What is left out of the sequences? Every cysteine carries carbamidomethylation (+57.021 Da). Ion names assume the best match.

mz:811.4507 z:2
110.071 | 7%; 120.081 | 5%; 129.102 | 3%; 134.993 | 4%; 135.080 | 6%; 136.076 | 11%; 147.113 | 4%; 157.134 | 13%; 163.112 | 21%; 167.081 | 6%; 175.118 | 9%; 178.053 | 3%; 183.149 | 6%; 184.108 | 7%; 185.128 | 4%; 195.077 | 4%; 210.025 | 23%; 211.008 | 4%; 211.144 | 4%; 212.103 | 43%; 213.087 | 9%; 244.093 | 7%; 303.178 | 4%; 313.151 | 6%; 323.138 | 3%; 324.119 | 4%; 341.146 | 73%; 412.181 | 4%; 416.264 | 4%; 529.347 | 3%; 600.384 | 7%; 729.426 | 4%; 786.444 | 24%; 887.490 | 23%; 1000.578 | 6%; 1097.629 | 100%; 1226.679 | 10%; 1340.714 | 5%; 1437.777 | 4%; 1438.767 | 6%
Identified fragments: [(175.118, "y1 +R"), (303.178, "y2 +Q"), (416.264, "y3 +L"), (529.347, "y4 +L"), (600.384, "y5 +A"), (729.426, "y6 +E"), (786.444, "y7 +G"), (887.490, "y8 +T"), (1000.578, "y9 +L"), (1097.629, "y10 +P"), (1226.679, "y11 +Q(deam)"), (1340.714, "y12 +N"), (1437.777, "y13 +P"), (185.128, "b2 +AI"), (157.134, "a2"), (183.149, "int(IP-CO)"), (184.108, "int(PN-CO)"), (211.144, "int(IP)"), (212.103, "int(PN)"), (244.093, "int(NQ(deam))"), (341.146, "int(PNQ(deam))")]
Peptide call: AIPNQ(deam)PLTGEALLQR
Conf.: high
Modifications: deamidation on Q5; Monoisotopic mass: 1620.8835 Da; Explained intensity: 73%; Bonds covered: 13 of 14; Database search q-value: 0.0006; Source protein: SpoVT-AbrB domain-containing protein (Synpcc7942_2255, Q31KY4); Residues: 5-19; Protein's organism: Synechococcus elongatus; Stretches of unproven order: A1-I2

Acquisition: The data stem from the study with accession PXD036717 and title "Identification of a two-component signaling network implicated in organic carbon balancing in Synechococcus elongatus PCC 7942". Species of origin: Synechococcus elongatus PCC 7942 = FACHB-805. The sample: strain: PCC 7942; material: cells; genotype: sucrose export strain (CscB-SPS); extract: streptavidin-enriched biotinylated proteins; comparison: CikB-APEX2 bait versus parent strain without fusion. Digestion protease: trypsin. The experiment used Q Exactive as its mass spectrometer. Charge deconvolution was applied to those fragments whose charge was readable.